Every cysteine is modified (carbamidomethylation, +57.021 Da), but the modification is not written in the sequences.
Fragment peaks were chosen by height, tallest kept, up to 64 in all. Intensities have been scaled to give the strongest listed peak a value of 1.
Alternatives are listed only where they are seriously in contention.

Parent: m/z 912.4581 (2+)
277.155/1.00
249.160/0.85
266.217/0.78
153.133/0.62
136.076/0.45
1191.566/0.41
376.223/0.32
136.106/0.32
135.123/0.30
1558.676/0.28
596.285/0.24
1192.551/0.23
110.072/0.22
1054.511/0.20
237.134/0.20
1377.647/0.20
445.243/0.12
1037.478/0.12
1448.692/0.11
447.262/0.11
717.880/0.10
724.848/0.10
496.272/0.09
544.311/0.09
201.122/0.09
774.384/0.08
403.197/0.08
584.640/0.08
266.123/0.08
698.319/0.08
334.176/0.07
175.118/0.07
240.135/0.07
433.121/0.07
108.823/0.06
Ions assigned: b2 at 277.155, a2 at 249.160, y2 at 266.217, y1 at 153.133, immonium Y at 136.076, y10 at 1191.566, b3 at 376.223, y1-NH3 at 136.106, y1-H2O at 135.123, b14 at 1558.676, y10²⁺ at 596.285, immonium H at 110.072, y9 at 1054.511, int(VH) at 237.134, y12 at 1377.647, y9-NH3 at 1037.478, y13 at 1448.692, b4 at 447.262, y13²⁺ at 724.848, y4 at 496.272, int(LS) at 201.122, y14²⁺ at 774.384, int(HQ) at 266.123, y6 at 698.319, int(YVA) at 334.176, int(SDDD) at 433.121
Putative peptide: IYVASVHQDLSDDDIK[+6.0201] [99%]
Chemical formula: C73[13C]6H124N20O29 | Bonds covered: 9 of 15 | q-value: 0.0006 | Protein's organism: Mus musculus | Observed mass: 1822.902 Da | Order not fixed by the main ion series: I1-Y2, S5-V6, Q8-L10, S11-D12

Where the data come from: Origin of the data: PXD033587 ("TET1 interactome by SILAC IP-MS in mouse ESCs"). In terms of species, the sample is from Mus musculus. The study asks whether TET1 has catalytic activity-independent functions at bivalent genes in mouse embryonic stem cells by mapping its protein interactome. FLAG-tagged TET1 immunoprecipitates were compared with empty-vector immunoprecipitates by SILAC, in two label-swapped biological replicates. Recorded for this sample: material: embryonic stem cells; silac mix: Tet1 FLAG IP (light) vs empty vector IP (heavy). The proteins had been digested by trypsin. Fragmentation: HCD; instrument: LTQ Orbitrap Velos.